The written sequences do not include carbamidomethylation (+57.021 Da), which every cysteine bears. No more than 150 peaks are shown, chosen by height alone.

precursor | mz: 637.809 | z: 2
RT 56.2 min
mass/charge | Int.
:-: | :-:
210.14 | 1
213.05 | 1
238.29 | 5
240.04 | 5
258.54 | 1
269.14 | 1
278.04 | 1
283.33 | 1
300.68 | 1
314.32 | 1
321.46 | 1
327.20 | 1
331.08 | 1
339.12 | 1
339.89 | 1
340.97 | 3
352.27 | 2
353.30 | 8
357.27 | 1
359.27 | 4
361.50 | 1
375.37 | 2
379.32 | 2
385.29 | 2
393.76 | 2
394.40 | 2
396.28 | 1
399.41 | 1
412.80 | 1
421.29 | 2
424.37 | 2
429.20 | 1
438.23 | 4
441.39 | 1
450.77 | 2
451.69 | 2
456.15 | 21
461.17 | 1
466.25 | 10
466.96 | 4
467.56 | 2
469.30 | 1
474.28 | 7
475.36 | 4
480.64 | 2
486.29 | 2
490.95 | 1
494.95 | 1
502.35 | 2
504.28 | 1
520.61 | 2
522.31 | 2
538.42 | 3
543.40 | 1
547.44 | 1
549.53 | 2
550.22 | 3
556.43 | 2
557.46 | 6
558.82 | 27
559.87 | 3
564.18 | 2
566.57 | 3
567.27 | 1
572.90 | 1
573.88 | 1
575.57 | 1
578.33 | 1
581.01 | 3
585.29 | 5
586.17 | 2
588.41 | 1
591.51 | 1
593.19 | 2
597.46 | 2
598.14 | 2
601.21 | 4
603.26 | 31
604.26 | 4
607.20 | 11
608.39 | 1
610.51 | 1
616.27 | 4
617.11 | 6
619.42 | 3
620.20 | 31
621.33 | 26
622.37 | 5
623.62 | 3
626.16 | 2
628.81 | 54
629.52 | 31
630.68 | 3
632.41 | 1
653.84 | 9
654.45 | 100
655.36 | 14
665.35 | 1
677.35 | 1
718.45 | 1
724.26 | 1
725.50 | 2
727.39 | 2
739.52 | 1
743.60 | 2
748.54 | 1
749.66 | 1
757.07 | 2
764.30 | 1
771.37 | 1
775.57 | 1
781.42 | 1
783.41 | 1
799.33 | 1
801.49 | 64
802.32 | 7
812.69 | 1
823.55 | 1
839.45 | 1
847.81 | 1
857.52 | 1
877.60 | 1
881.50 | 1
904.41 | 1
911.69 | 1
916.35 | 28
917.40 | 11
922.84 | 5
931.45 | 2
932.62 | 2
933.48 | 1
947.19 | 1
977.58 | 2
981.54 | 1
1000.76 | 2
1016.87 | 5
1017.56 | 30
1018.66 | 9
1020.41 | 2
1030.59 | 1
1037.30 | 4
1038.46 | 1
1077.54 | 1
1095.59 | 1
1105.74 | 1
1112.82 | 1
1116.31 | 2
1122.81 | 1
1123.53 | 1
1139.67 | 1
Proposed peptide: GTVTDFPGFDGR[Label:13C(6)], 99%
Modified residues: a heavy SILAC label on R12
Molecular formula: C50[13C]6H81N15O19
Calculated mass: 1273.6034 Da
Share of listed intensity explained: 56%
Bonds covered: 8 of 11
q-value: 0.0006
Protein match: Annexin A5 (Anxa5, P48036)
Species: Mus musculus
Neutral mass: 1273.603 Da
Peak identities: y2 238.29, y3 353.30, y5 557.46, y6 654.45, y7 801.49, y8 916.35, y9 1017.56, y10²⁺ 558.82, b4 359.27, b5 474.28, b5-H2O 456.15, b6-H2O 603.26, p-H2O²⁺ 628.81, b6-H2O M+1 604.26, y6 M+1 655.36, y7 M+1 802.32, y8 M+1 917.40, y9 M+1 1018.66

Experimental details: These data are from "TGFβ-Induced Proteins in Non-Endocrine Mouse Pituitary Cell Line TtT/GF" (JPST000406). The material is from Mus musculus. Sample details: strain: TtT/GF; material: cultured cells; silac mix: vehicle (light) and SB431542 TGFβ receptor I inhibitor (heavy); fraction: fraction 2. Proteolysis was carried out with trypsin. MS instrument: LTQ Orbitrap. Expect fragment mass errors of up to 0.5 m/z.